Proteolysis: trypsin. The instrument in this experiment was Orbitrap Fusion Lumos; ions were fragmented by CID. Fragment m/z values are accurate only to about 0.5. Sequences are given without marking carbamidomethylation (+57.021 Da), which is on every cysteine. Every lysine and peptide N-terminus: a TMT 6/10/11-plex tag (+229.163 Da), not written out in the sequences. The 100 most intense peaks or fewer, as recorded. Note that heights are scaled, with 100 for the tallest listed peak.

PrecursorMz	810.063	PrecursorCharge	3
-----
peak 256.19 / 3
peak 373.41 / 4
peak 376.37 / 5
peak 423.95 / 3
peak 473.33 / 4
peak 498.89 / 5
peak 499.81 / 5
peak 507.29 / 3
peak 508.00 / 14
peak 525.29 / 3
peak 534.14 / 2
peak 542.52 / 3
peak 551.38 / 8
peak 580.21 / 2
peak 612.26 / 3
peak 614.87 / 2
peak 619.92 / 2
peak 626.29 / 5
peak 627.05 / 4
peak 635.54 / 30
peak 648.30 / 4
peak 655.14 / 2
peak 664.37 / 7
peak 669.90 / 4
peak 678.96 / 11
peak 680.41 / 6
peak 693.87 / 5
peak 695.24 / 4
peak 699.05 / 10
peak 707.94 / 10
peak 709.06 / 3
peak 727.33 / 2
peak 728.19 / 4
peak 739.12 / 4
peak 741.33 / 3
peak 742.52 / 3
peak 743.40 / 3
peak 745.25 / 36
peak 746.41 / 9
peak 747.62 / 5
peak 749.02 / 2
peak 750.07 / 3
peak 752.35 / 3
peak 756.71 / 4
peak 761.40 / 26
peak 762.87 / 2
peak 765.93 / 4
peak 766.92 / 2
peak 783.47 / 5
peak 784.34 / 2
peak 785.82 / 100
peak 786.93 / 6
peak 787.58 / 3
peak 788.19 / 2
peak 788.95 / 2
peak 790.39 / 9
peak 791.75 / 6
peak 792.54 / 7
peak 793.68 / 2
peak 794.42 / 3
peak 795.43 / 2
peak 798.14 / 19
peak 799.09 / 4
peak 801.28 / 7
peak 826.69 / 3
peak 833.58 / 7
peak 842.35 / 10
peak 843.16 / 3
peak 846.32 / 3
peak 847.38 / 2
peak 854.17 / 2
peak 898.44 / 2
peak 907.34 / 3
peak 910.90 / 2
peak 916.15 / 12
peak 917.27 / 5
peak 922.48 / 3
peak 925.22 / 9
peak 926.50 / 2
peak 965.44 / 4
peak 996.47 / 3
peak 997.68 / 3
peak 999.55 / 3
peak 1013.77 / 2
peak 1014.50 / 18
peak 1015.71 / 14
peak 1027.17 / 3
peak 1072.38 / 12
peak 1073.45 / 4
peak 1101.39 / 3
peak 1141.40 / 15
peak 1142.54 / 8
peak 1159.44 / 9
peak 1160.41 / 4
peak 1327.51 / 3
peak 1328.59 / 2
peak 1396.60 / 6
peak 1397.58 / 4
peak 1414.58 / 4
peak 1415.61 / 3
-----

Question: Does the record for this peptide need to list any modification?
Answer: Yes: phosphorylation on S1.

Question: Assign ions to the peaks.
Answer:
648.30: y4
745.25: y5 +P
846.32: y6 +T
1014.50: y8 +PA
508.00: y8²⁺
551.38: y9²⁺ +S
635.54: y11²⁺ +PA
678.96: y12²⁺ +S
752.35: y13²⁺ +F
925.22: b7
1072.38: b8 +F
1159.44: b9 +S
1327.51: b11 +PA
1414.58: b12 +S
707.94: b12²⁺
791.75: b14²⁺ +PA
727.33: y5-H2O
996.47: y8-H2O
907.34: b7-H2O
1141.40: b9-H2O
842.35: b15²⁺ or b16-H3PO4²⁺
746.41: y5+i
1073.45: b8+i
1142.54: b9-H2O+i
1160.41: b9+i
1328.59: b11+i
1415.61: b12+i

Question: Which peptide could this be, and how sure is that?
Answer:
1. S[Phospho]PDASSAFSPASPATPNGTK (85%)
2. SPDAS[Phospho]SAFSPASPATPNGTK (10%)
The peaks do not settle the modification site.

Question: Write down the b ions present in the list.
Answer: b7, b8, b9, b11, b12 and b14.

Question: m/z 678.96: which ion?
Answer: m/z 678.96 corresponds to y12²⁺, i.e. the last 12 residues (SPASPATPNGTK), charge 2+.